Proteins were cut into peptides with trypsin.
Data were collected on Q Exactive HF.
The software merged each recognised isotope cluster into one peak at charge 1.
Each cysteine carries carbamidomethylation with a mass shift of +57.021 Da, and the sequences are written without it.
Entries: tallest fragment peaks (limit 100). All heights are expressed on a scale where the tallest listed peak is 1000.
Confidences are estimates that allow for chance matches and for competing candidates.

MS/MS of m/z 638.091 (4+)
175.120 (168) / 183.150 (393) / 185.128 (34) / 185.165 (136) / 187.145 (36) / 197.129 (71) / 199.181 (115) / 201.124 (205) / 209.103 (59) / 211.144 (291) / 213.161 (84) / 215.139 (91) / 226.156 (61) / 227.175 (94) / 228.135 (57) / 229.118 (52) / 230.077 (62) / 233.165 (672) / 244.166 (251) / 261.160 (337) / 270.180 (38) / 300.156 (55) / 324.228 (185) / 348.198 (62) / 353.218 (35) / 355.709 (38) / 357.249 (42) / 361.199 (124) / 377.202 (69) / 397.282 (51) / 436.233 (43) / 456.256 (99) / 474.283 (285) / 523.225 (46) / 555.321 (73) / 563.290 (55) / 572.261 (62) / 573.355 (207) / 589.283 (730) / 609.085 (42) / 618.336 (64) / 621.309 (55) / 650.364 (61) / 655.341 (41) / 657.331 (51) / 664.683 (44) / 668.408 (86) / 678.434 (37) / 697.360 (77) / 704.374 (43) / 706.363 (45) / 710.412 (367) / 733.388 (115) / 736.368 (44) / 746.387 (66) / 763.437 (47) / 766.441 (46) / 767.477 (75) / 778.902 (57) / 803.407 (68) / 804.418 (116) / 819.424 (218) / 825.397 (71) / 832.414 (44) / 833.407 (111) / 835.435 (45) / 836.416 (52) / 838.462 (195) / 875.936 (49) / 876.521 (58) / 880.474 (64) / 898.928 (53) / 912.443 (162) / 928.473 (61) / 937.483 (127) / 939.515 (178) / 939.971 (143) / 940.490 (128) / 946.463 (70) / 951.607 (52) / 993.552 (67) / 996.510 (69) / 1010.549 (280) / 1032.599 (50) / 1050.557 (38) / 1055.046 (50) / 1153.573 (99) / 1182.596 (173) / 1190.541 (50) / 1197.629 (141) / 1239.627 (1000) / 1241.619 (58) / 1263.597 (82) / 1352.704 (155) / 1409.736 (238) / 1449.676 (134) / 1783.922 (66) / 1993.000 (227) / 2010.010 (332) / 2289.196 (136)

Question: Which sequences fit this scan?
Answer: {"LFSPLHALNFGIGGDATQHVLWR": "very strong, 98%"}

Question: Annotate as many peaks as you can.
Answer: 1239.627 y11 | 233.165 a2 | 183.150 int(PL-CO) | 710.412 y5 | 261.160 b2 | 211.144 int(PL) | 474.283 y3 | 1010.549 y8 | 1409.736 y13 | 573.355 y4 | 838.462 y6 | 939.515 y7 | 1182.596 y10 | 175.120 y1 | 1352.704 y12 | 1197.629 b11 | 185.165 int(VL-CO) | 2289.196 y21 | 361.199 y2 | 213.161 int(VL) | 996.510 y18^2 | 993.552 b9 | 1783.922 y16 | 230.077 int(GGD) | 348.198 b3 | 209.103 int(HA) | 228.135 int(LN) | 778.902 y14^2 | 563.290 y9^2 | 664.683 y18^3 | 704.374 b14-NH3^2 | 436.233 int(HALN) | 355.709 y5^2 | 185.128 int(AL)

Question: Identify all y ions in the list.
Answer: y1, y2, y3, y4, y5, y6, y7, y8, y9, y10, y11, y12, y13, y14, y16, y18 and y21.

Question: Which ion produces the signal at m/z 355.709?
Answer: The ion y5^2 accounts for m/z 355.709: the last 5 residues (HVLWR), charge 2+.